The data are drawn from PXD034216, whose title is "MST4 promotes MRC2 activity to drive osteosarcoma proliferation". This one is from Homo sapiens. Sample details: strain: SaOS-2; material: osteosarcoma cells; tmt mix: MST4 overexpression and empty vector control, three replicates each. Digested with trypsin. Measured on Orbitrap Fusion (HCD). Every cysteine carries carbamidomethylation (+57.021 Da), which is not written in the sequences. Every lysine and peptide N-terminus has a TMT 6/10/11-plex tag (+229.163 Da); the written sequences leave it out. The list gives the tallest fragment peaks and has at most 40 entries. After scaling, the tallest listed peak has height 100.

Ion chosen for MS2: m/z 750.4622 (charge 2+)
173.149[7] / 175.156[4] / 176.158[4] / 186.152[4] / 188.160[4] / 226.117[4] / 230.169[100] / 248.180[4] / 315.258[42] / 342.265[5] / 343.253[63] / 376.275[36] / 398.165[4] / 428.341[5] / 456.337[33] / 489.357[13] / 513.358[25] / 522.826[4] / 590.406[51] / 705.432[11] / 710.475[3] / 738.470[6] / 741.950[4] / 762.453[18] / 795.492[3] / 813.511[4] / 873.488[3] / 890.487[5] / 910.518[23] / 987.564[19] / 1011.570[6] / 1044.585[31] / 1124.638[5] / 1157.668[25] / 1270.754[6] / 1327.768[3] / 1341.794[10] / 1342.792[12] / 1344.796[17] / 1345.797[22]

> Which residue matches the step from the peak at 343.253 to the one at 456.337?
It works out to 113.084, which fits leucine or isoleucine (L/I) (residue mass 113.084).

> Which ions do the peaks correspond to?
376.275 (y1 +K), 489.357 (y2 +I), 590.406 (y3 +T), 705.432 (y4 +N(+0.98)), 762.453 (y5 +G), 987.564 (y7 +PQ), 1044.585 (y8 +G), 1157.668 (y9 +L), 343.253 (b1 +I), 456.337 (b2 +L), 513.358 (b3 +G), 738.470 (b5 +PQ), 795.492 (b6 +G), 910.518 (b7 +N(+0.98)), 1011.570 (b8 +T), 1124.638 (b9 +I), 873.488 (y6-17), 315.258 (a1), 428.341 (a2), 710.475 (a5), 741.950 (p-17^2+), 226.117 (internal PQ), 398.165 (internal PQGN(+0.98)), 230.169 (intact tag)

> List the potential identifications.
ILGPQGN(+0.98)TIK
Conf.: 0.99

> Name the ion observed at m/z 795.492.
The peak at m/z 795.492 is the ion b6, which here means the first 6 residues (ILGPQG), charge 1+.